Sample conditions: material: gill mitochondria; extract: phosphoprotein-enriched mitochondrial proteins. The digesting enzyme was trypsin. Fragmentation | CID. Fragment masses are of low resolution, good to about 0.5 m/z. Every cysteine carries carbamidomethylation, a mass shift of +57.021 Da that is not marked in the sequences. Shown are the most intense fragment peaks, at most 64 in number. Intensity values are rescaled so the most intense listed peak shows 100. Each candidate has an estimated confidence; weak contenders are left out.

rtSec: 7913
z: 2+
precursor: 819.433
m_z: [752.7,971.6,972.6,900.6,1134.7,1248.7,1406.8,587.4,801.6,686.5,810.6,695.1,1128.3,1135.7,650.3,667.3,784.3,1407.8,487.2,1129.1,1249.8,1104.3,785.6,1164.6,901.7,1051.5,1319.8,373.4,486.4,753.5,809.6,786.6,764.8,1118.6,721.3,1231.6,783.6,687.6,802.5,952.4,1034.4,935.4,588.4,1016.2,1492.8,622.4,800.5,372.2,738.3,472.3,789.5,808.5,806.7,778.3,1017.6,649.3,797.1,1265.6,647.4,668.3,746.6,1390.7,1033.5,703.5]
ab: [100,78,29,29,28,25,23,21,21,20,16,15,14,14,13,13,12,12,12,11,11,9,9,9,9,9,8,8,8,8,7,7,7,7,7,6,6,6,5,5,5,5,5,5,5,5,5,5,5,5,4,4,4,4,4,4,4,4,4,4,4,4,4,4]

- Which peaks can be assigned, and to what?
  y3 +LIK: 373.4
y4 +L: 486.4
y5 +T: 587.4
y6 +V: 686.5
y7 +V: 785.6
y8 +D: 900.6
y9 +A: 971.6
y10 +Y: 1134.7
y11 +N: 1248.7
y12 +A: 1319.8
y13 +S: 1406.8
b6: 667.3
b7 +A: 738.3
b9 +DV: 952.4
b10 +V: 1051.5
b12 +TL: 1265.6
y11-17: 1231.6
y13-18^2: 695.1
b4-18: 372.2
b5-17: 487.2
b6-18: 649.3
b6-17: 650.3
b7-17: 721.3
b9-17: 935.4
b10-18: 1033.5
b10-17: 1034.4
precursor-18^2: 810.6
y5 isotope: 588.4
b6 isotope: 668.3
y6 isotope: 687.6
y8 isotope: 901.7
y9 isotope: 972.6
y10 isotope: 1135.7
y11 isotope: 1249.8
y13 isotope: 1407.8

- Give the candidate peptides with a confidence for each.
  ACSANYADVVTLLIK 0.99

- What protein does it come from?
  Tyrosine-protein kinase (A0A8W8IY10), residues 243 to 257.

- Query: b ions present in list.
  b6, b7, b9, b10 and b12.

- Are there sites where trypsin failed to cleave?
  Zero missed sites.

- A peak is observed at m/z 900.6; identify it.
  m/z 900.6 corresponds to y8, i.e. the last 8 residues (DVVTLLIK), charge 1+.